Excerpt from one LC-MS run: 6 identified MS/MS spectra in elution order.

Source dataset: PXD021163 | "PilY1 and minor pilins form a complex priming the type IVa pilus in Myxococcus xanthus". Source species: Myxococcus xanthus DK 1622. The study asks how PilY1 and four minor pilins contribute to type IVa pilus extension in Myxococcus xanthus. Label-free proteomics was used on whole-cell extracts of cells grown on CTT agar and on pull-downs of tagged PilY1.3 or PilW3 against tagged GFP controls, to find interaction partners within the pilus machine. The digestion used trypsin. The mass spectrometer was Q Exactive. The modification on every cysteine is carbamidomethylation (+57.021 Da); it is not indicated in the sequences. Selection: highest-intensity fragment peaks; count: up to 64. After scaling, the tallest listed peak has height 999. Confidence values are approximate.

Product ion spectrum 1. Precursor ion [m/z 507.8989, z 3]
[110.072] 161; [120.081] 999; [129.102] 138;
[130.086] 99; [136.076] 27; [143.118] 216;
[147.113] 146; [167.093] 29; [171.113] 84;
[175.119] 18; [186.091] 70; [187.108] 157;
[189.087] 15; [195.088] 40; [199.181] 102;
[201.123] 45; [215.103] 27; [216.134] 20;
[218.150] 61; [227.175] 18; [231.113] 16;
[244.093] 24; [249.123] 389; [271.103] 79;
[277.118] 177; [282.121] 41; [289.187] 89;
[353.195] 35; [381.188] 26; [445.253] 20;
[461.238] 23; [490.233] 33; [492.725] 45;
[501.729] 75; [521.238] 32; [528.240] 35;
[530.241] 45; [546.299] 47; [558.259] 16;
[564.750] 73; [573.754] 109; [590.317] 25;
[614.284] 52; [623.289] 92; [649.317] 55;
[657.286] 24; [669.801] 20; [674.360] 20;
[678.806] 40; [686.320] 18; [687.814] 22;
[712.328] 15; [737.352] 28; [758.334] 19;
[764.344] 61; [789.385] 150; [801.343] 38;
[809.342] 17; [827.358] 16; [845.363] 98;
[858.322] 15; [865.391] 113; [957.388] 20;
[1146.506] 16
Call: FEVSGHTDSTGDAAK
P(correct): 99%
Other candidates: -
Modified residues: none | Share of listed intensity explained: 72% | Backbone bonds with an ion: 12 of 14 | Taxon: Myxococcus xanthus | Measured neutral mass: 1520.675 Da
Identified fragments:
[110.072] 161 Imm-H; [120.081] 999 Imm-F; [129.102] 138 y1-H2O;
[130.086] 99 y1-NH3; [136.076] 27 ?; [143.118] 216 ?;
[147.113] 146 y1; [167.093] 29 int. GH-CO; [171.113] 84 ?;
[175.119] 18 ?; [186.091] 70 ?; [187.108] 157 int. VS;
[189.087] 15 int. ST; [195.088] 40 int. GH; [199.181] 102 ?;
[201.123] 45 y2-NH3; [215.103] 27 ?; [216.134] 20 ?;
[218.150] 61 y2; [227.175] 18 ?; [231.113] 16 ?;
[244.093] 24 int. GDA; [249.123] 389 a2; [271.103] 79 ?;
[277.118] 177 b2; [282.121] 41 int. SGH; [289.187] 89 y3;
[353.195] 35 ?; [381.188] 26 int. VSGH; [445.253] 20 ?;
[461.238] 23 y5; [490.233] 33 ?; [492.725] 45 y10-H2O^2+;
[501.729] 75 y10^2+; [521.238] 32 y11-H2O^2+; [528.240] 35 ?;
[530.241] 45 y11^2+; [546.299] 47 ?; [558.259] 16 ?;
[564.750] 73 y12-H2O^2+; [573.754] 109 y12^2+; [590.317] 25 ?;
[614.284] 52 y13-H2O^2+; [623.289] 92 y13^2+; [649.317] 55 y7;
[657.286] 24 ?; [669.801] 20 ?; [674.360] 20 ?;
[678.806] 40 y14-H2O^2+; [686.320] 18 ?; [687.814] 22 y14^2+;
[712.328] 15 ?; [737.352] 28 ?; [758.334] 19 ?;
[764.344] 61 y8; [789.385] 150 ?; [801.343] 38 ?;
[809.342] 17 ?; [827.358] 16 ?; [845.363] 98 ?;
[858.322] 15 ?; [865.391] 113 y9; [957.388] 20 ?;
[1146.506] 16 y12

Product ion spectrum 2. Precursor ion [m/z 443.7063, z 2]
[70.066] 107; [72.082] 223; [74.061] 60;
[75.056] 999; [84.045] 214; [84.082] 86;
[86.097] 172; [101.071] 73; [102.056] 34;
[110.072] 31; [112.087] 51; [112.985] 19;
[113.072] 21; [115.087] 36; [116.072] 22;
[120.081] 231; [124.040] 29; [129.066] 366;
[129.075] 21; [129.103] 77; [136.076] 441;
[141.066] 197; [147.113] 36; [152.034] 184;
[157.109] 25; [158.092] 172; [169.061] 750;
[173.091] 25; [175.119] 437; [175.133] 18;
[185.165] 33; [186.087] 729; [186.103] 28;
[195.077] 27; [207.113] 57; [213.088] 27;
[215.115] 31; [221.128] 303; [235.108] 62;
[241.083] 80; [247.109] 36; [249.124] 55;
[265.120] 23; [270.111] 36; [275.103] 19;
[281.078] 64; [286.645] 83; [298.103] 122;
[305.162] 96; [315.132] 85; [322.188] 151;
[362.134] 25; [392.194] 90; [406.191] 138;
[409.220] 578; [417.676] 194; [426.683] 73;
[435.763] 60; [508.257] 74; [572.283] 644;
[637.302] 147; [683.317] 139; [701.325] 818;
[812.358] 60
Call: GQEYSFR
P(correct): 99%
Other candidates: -
Modified residues: none | Share of listed intensity explained: 61% | Backbone bonds with an ion: 5 of 6 | Taxon: Myxococcus xanthus | Measured neutral mass: 885.398 Da
Identified fragments:
[70.066] 107 ?; [72.082] 223 ?; [74.061] 60 ?;
[75.056] 999 ?; [84.045] 214 Imm-E-H2O; [84.082] 86 ?;
[86.097] 172 ?; [101.071] 73 Imm-Q; [102.056] 34 Imm-E;
[110.072] 31 ?; [112.087] 51 Imm-R-NH3; [112.985] 19 ?;
[113.072] 21 ?; [115.087] 36 ?; [116.072] 22 ?;
[120.081] 231 Imm-F; [124.040] 29 ?; [129.066] 366 ?;
[129.075] 21 ?; [129.103] 77 ?; [136.076] 441 Imm-Y;
[141.066] 197 ?; [147.113] 36 ?; [152.034] 184 ?;
[157.109] 25 y1-H2O; [158.092] 172 a2; [169.061] 750 b2-NH3;
[173.091] 25 ?; [175.119] 437 y1; [175.133] 18 ?;
[185.165] 33 ?; [186.087] 729 b2; [186.103] 28 ?;
[195.077] 27 ?; [207.113] 57 int. SF-CO; [213.088] 27 ?;
[215.115] 31 ?; [221.128] 303 ?; [235.108] 62 int. SF;
[241.083] 80 ?; [247.109] 36 ?; [249.124] 55 ?;
[265.120] 23 ?; [270.111] 36 ?; [275.103] 19 ?;
[281.078] 64 ?; [286.645] 83 y4^2+; [298.103] 122 b3-NH3;
[305.162] 96 y2-NH3; [315.132] 85 b3; [322.188] 151 y2;
[362.134] 25 ?; [392.194] 90 y3-NH3; [406.191] 138 y6-H2O^2+;
[409.220] 578 y3; [417.676] 194 ?; [426.683] 73 ?;
[435.763] 60 ?; [508.257] 74 ?; [572.283] 644 y4;
[637.302] 147 ?; [683.317] 139 y5-H2O; [701.325] 818 y5;
[812.358] 60 y6-NH3

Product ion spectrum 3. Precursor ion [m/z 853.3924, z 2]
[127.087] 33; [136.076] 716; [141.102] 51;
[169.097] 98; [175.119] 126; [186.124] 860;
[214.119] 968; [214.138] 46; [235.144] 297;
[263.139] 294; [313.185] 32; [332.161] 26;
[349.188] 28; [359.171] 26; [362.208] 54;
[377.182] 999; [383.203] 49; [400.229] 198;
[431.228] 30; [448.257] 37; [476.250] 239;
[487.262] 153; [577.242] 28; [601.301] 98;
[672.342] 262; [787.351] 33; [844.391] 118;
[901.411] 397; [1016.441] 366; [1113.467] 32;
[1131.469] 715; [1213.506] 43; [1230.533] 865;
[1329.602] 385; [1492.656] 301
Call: NVYVVDDGGDANSPQR
P(correct): 99%
Other candidates: -
Modified residues: none | Share of listed intensity explained: 95% | Backbone bonds with an ion: 12 of 15 | Taxon: Myxococcus xanthus | Measured neutral mass: 1704.770 Da
Identified fragments:
[127.087] 33 ?; [136.076] 716 Imm-Y; [141.102] 51 ?;
[169.097] 98 ?; [175.119] 126 y1; [186.124] 860 a2;
[214.119] 968 b2; [214.138] 46 ?; [235.144] 297 int. VY-CO;
[263.139] 294 int. VY; [313.185] 32 ?; [332.161] 26 ?;
[349.188] 28 a3; [359.171] 26 b3-H2O; [362.208] 54 int. VYV;
[377.182] 999 b3; [383.203] 49 y3-NH3; [400.229] 198 y3;
[431.228] 30 ?; [448.257] 37 a4; [476.250] 239 b4;
[487.262] 153 y4; [577.242] 28 ?; [601.301] 98 y5;
[672.342] 262 y6; [787.351] 33 ?; [844.391] 118 y8;
[901.411] 397 y9; [1016.441] 366 y10; [1113.467] 32 ?;
[1131.469] 715 y11; [1213.506] 43 y12-NH3; [1230.533] 865 y12;
[1329.602] 385 y13; [1492.656] 301 y14

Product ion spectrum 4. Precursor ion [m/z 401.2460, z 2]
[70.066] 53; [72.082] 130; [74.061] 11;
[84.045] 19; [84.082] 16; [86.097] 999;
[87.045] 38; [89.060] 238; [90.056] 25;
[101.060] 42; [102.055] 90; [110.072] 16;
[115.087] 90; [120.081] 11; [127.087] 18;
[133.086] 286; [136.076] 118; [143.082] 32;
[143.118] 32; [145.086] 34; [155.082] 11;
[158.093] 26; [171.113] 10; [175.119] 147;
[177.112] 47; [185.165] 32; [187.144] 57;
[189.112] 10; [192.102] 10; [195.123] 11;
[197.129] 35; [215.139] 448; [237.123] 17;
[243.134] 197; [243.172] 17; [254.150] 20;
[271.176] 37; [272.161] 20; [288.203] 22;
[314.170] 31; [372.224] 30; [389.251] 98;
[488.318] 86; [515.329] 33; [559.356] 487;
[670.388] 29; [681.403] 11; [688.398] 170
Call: LEAVTLR
P(correct): 99%
Other candidates: -
Modified residues: none | Share of listed intensity explained: 71% | Backbone bonds with an ion: 6 of 6 | Taxon: Myxococcus xanthus | Measured neutral mass: 800.477 Da
Identified fragments:
[70.066] 53 ?; [72.082] 130 Imm-V; [74.061] 11 Imm-T;
[84.045] 19 Imm-E-H2O; [84.082] 16 ?; [86.097] 999 Imm-L/I;
[87.045] 38 ?; [89.060] 238 ?; [90.056] 25 ?;
[101.060] 42 ?; [102.055] 90 Imm-E; [110.072] 16 ?;
[115.087] 90 ?; [120.081] 11 ?; [127.087] 18 ?;
[133.086] 286 ?; [136.076] 118 ?; [143.082] 32 ?;
[143.118] 32 int. AV-CO; [145.086] 34 ?; [155.082] 11 ?;
[158.093] 26 y1-NH3; [171.113] 10 int. AV; [175.119] 147 y1;
[177.112] 47 ?; [185.165] 32 ?; [187.144] 57 ?;
[189.112] 10 ?; [192.102] 10 ?; [195.123] 11 ?;
[197.129] 35 ?; [215.139] 448 a2; [237.123] 17 ?;
[243.134] 197 b2; [243.172] 17 ?; [254.150] 20 int. AVT-H2O;
[271.176] 37 y2-NH3; [272.161] 20 int. AVT; [288.203] 22 y2;
[314.170] 31 b3; [372.224] 30 y3-NH3; [389.251] 98 y3;
[488.318] 86 y4; [515.329] 33 ?; [559.356] 487 y5;
[670.388] 29 y6-H2O; [681.403] 11 ?; [688.398] 170 y6

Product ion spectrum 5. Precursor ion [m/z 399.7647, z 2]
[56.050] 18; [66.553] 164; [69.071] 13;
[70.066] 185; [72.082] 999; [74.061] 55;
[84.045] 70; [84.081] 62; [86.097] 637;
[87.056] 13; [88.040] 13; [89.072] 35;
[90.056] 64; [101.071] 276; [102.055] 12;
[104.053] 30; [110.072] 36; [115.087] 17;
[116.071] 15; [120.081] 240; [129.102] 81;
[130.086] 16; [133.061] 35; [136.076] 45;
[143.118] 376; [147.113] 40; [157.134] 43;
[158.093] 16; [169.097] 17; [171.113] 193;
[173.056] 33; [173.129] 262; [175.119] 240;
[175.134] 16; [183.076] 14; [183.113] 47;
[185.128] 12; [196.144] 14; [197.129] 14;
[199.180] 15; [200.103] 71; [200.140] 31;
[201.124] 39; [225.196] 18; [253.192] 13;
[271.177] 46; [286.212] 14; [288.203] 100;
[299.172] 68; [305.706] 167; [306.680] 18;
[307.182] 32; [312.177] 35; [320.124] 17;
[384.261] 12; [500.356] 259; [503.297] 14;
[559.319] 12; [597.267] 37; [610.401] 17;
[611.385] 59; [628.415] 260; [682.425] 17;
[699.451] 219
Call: VAQVLLR
P(correct): 99%
Other candidates: -
Modified residues: none | Share of listed intensity explained: 65% | Backbone bonds with an ion: 5 of 6 | Taxon: Myxococcus xanthus | Measured neutral mass: 797.515 Da
Identified fragments:
[56.050] 18 ?; [66.553] 164 ?; [69.071] 13 ?;
[70.066] 185 ?; [72.082] 999 Imm-V; [74.061] 55 ?;
[84.045] 70 Imm-Q-NH3; [84.081] 62 ?; [86.097] 637 Imm-L/I;
[87.056] 13 ?; [88.040] 13 ?; [89.072] 35 ?;
[90.056] 64 ?; [101.071] 276 Imm-Q; [102.055] 12 ?;
[104.053] 30 ?; [110.072] 36 ?; [115.087] 17 ?;
[116.071] 15 ?; [120.081] 240 ?; [129.102] 81 ?;
[130.086] 16 ?; [133.061] 35 ?; [136.076] 45 ?;
[143.118] 376 a2; [147.113] 40 ?; [157.134] 43 ?;
[158.093] 16 y1-NH3; [169.097] 17 ?; [171.113] 193 b2;
[173.056] 33 ?; [173.129] 262 ?; [175.119] 240 y1;
[175.134] 16 ?; [183.076] 14 ?; [183.113] 47 ?;
[185.128] 12 ?; [196.144] 14 ?; [197.129] 14 ?;
[199.180] 15 ?; [200.103] 71 int. AQ; [200.140] 31 ?;
[201.124] 39 ?; [225.196] 18 ?; [253.192] 13 ?;
[271.177] 46 a3; [286.212] 14 ?; [288.203] 100 y2;
[299.172] 68 b3; [305.706] 167 ?; [306.680] 18 ?;
[307.182] 32 ?; [312.177] 35 ?; [320.124] 17 ?;
[384.261] 12 y3-NH3; [500.356] 259 y4; [503.297] 14 ?;
[559.319] 12 ?; [597.267] 37 ?; [610.401] 17 ?;
[611.385] 59 y5-NH3; [628.415] 260 y5; [682.425] 17 y6-NH3;
[699.451] 219 y6

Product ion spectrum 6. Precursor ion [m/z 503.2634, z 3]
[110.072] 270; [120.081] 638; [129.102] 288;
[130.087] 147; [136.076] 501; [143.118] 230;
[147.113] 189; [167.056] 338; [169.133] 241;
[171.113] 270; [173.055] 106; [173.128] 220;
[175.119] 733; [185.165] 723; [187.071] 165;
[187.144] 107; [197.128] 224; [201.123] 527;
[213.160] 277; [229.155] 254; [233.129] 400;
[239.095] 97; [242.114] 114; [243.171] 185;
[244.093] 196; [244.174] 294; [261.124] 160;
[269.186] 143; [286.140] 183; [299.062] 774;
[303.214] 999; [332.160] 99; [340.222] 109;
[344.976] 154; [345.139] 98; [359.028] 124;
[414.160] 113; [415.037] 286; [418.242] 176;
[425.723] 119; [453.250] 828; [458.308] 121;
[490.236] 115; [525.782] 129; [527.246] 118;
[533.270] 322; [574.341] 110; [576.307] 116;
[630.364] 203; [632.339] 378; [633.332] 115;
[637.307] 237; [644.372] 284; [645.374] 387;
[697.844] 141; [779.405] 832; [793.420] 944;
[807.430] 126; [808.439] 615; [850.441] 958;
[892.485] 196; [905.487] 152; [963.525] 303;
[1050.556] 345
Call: IGDATSLAFVDDKR
P(correct): 99%
Other candidates: -
Modified residues: none | Share of listed intensity explained: 38% | Backbone bonds with an ion: 13 of 13 | Taxon: Myxococcus xanthus | Measured neutral mass: 1506.768 Da
Identified fragments:
[110.072] 270 ?; [120.081] 638 Imm-F; [129.102] 288 ?;
[130.087] 147 ?; [136.076] 501 ?; [143.118] 230 a2;
[147.113] 189 ?; [167.056] 338 ?; [169.133] 241 ?;
[171.113] 270 b2; [173.055] 106 ?; [173.128] 220 ?;
[175.119] 733 y1; [185.165] 723 ?; [187.071] 165 ?;
[187.144] 107 ?; [197.128] 224 ?; [201.123] 527 ?;
[213.160] 277 ?; [229.155] 254 ?; [233.129] 400 ?;
[239.095] 97 ?; [242.114] 114 ?; [243.171] 185 ?;
[244.093] 196 int. GDA; [244.174] 294 ?; [261.124] 160 ?;
[269.186] 143 ?; [286.140] 183 b3; [299.062] 774 ?;
[303.214] 999 y2; [332.160] 99 ?; [340.222] 109 ?;
[344.976] 154 ?; [345.139] 98 int. GDAT; [359.028] 124 ?;
[414.160] 113 ?; [415.037] 286 ?; [418.242] 176 y3;
[425.723] 119 y7^2+; [453.250] 828 ?; [458.308] 121 ?;
[490.236] 115 ?; [525.782] 129 y9^2+; [527.246] 118 b6-H2O;
[533.270] 322 y4; [574.341] 110 ?; [576.307] 116 y10^2+;
[630.364] 203 ?; [632.339] 378 y5; [633.332] 115 ?;
[637.307] 237 ?; [644.372] 284 ?; [645.374] 387 ?;
[697.844] 141 y13^2+; [779.405] 832 y6; [793.420] 944 ?;
[807.430] 126 ?; [808.439] 615 ?; [850.441] 958 y7;
[892.485] 196 ?; [905.487] 152 ?; [963.525] 303 y8;
[1050.556] 345 y9